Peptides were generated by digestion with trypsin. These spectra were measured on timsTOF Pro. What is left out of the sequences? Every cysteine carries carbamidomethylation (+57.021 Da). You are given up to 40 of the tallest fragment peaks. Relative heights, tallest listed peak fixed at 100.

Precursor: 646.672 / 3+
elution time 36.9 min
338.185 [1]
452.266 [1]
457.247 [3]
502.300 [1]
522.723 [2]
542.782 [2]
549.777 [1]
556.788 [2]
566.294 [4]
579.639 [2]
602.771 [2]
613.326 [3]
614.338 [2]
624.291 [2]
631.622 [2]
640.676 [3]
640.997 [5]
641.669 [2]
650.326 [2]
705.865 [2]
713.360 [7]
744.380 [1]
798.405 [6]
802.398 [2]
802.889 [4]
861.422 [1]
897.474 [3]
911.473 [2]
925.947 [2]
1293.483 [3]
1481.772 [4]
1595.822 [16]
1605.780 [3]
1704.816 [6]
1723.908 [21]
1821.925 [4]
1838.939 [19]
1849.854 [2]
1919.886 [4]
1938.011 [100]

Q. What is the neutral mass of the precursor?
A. In daltons, 1936.994, from (m/z − 1.00728) × 3.

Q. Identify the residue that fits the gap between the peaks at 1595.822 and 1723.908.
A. Peak-to-peak difference 128.086; matches lysine (K), residue mass 128.095.

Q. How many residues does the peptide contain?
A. Residue count: 16.

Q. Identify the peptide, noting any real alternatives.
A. VDKNAIREDALFDIYR 0.99

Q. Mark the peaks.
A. 338.185 y2+, 457.247 b4+, 556.788 b10++, 566.294 y4+, 613.326 b11++, 640.676 prec-H2O+++, 640.997 prec-NH3+++, 705.865 y11++, 713.360 y5+, 744.380 b13++, 798.405 y13++, 897.474 y7+, 911.473 y15-NH3++, 1481.772 y12+, 1595.822 y13+, 1723.908 y14+, 1821.925 y15-NH3+, 1838.939 y15+, 1938.011 prec+

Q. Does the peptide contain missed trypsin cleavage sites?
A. 2 altogether: after K3 and R7.

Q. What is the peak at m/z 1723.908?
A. The peak at m/z 1723.908 is the ion y14+, which here means the last 14 residues (KNAIREDALFDIYR), charge 1+.

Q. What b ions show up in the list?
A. b4, b10, b11 and b13.